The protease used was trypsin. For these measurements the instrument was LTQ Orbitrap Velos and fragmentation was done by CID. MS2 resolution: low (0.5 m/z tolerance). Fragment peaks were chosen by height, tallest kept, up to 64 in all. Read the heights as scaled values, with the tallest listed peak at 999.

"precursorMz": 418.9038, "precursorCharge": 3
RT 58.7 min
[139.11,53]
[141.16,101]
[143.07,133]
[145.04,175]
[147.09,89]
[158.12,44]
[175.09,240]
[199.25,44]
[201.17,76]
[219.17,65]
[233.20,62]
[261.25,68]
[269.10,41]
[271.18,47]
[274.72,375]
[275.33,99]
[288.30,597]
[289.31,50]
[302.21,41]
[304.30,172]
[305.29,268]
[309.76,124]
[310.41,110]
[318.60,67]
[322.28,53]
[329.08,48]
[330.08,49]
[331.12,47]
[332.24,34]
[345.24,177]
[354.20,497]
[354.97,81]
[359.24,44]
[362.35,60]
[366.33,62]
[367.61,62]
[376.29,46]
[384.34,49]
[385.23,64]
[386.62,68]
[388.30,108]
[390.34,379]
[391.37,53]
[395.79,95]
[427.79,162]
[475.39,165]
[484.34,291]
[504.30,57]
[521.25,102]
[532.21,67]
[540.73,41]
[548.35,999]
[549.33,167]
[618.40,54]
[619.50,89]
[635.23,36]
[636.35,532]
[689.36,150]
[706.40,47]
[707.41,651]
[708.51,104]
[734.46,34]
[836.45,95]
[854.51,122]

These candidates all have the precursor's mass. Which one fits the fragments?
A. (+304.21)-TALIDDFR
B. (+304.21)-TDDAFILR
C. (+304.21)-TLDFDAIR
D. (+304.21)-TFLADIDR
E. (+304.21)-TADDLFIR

Chosen: B ((+304.21)-TDDAFILR). How many b and y ions match? 3 for A, 14 for B, 4 for C, 1 for D and 7 for E.

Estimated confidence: 99%
Fragment matches: 158.12 (y1-NH3) | 175.09 (y1) | 271.18 (y2-NH3) | 274.72 (y4²⁺) | 288.30 (y2) | 310.41 (y5²⁺) | 345.24 (b4-H2O²⁺) | 354.20 (b4²⁺) | 427.79 (b5²⁺) | 475.39 (b6-H2O²⁺) | 484.34 (b6²⁺) | 521.25 (b2) | 548.35 (y4) | 549.33 (y4 isotope) | 618.40 (b3-H2O) | 619.50 (y5) | 636.35 (b3) | 689.36 (b4-H2O) | 707.41 (b4) | 708.51 (b4 isotope) | 734.46 (y6) | 836.45 (b5-H2O) | 854.51 (b5)